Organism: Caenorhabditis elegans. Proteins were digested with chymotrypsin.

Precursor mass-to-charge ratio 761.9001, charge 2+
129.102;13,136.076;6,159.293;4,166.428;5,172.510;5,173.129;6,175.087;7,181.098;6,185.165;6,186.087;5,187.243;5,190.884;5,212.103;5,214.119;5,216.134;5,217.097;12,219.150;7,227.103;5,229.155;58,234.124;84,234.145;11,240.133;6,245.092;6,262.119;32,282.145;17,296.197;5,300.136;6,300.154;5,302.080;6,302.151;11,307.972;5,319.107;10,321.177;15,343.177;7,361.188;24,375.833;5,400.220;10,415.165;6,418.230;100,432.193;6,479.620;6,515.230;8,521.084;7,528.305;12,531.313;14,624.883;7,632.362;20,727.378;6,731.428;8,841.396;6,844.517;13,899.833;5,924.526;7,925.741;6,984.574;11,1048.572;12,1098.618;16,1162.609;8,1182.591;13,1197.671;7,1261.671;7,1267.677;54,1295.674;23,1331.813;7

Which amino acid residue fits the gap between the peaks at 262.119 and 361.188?
It works out to 99.069, which fits valine (V) (residue mass 99.068).

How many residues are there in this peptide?
14 residues in total.

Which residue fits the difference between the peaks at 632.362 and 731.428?
Difference 99.066, in line with valine (V) (residue mass 99.068).

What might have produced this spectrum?
NFVNGM(ox)LVTLPSSK
Conf.: 99%

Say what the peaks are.
y_1-H2O (129.102), internal VN (214.119), y_2-H2O (216.134), a_2 (234.124), y_2 (234.145), b_2-NH3 (245.092), b_2 (262.119), internal NGM(ox) (319.107), y_3 (321.177), b_3-H2O (343.177), b_3 (361.188), y_4-H2O (400.220), y_4 (418.230), internal NGM(ox)L (432.193), b_5-NH3 (515.230), y_5 (531.313), y_6 (632.362), y_7 (731.428), y_8 (844.517), y_10-CH4SO (984.574), y_10 (1048.572), y_11-CH4SO (1098.618), y_11 (1162.609)

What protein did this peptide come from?
Cytochrome b (ctb-1, P24890), residues 9 to 22; it is shared, with other genes numbering 1.